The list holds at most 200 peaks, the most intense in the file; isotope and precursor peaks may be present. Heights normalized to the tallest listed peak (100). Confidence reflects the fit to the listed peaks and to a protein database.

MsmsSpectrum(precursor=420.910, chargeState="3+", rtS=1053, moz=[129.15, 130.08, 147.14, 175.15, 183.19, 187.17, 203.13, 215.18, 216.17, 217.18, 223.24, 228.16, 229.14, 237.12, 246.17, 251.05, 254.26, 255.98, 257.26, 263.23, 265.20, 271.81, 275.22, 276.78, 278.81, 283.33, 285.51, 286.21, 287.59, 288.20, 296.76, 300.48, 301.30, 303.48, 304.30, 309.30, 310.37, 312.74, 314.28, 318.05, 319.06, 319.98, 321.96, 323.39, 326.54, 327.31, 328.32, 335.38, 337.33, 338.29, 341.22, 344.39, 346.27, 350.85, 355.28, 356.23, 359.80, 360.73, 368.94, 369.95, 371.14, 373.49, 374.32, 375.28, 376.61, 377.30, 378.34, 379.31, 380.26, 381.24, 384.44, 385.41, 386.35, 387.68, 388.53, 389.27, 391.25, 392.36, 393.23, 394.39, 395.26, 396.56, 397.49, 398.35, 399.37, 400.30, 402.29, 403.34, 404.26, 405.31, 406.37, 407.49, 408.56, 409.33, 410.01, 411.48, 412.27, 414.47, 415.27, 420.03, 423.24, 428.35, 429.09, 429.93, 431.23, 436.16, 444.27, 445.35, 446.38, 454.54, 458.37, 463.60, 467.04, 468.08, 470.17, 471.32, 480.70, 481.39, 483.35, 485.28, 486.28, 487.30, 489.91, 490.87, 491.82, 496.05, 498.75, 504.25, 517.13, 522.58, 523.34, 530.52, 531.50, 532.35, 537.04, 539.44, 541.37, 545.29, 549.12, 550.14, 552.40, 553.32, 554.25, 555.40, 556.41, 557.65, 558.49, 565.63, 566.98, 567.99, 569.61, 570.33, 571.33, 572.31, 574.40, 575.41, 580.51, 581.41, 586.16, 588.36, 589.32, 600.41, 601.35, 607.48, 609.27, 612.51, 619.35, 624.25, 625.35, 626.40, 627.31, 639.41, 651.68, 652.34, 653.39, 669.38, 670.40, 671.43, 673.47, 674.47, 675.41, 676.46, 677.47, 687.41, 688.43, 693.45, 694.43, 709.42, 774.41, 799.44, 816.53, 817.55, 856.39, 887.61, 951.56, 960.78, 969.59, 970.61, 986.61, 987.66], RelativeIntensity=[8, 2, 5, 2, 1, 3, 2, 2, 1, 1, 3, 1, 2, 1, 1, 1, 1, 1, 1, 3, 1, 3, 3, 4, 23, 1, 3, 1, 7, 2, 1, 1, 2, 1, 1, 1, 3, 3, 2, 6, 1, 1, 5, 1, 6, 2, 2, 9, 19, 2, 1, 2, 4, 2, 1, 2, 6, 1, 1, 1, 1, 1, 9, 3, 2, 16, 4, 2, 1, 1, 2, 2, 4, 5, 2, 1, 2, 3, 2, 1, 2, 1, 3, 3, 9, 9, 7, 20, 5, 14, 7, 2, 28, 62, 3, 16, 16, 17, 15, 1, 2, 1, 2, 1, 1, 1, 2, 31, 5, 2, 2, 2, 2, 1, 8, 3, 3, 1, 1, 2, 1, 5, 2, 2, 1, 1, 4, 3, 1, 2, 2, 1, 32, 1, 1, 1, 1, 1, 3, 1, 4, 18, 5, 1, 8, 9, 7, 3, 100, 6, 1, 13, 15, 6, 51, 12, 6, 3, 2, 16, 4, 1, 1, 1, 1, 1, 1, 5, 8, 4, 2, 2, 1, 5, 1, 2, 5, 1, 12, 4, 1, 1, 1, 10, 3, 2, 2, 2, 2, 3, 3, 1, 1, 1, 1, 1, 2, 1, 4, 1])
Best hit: KATDATVEAVKK
Probability correct: 99%
Other possibilities: none found
Modified residues: none; Elemental formula: C54H97N15O19; Theoretical neutral mass: 1259.7085 Da; Matched intensity: 42%; Backbone bonds with an ion: 9 of 11; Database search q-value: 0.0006; Species: Butyrivibrio fibrisolvens
Fragment annotation: 147.14: y1+ | 275.22: y2+ | 335.38: b7-H2O++ | 337.33: y6++ | 374.32: y3+ | 375.28: y3+ isotope | 408.56: b8++ | 414.47: y8-H2O++ | 445.35: y4+ | 446.38: y4+ isotope | 487.30: b5+ | 531.50: y10++ | 556.41: y5-H2O+ | 566.98: y11++ | 570.33: b6-H2O+ | 571.33: b6-NH3+ | 572.31: b6-NH3+ isotope | 574.40: y5+ | 575.41: y5+ isotope | 588.36: b6+ | 589.32: b6+ isotope | 673.47: y6+ | 674.47: y6+ isotope | 687.41: b7+ | 688.43: b7+ isotope | 816.53: b8+ | 817.55: b8+ isotope | 986.61: b10+ | 987.66: b10+ isotope

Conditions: Conditions of this sample: medium: YCFA medium. Digestion protease: trypsin. The fragments were produced by CID. Fragments were measured at unit resolution, so match them within 0.5 m/z.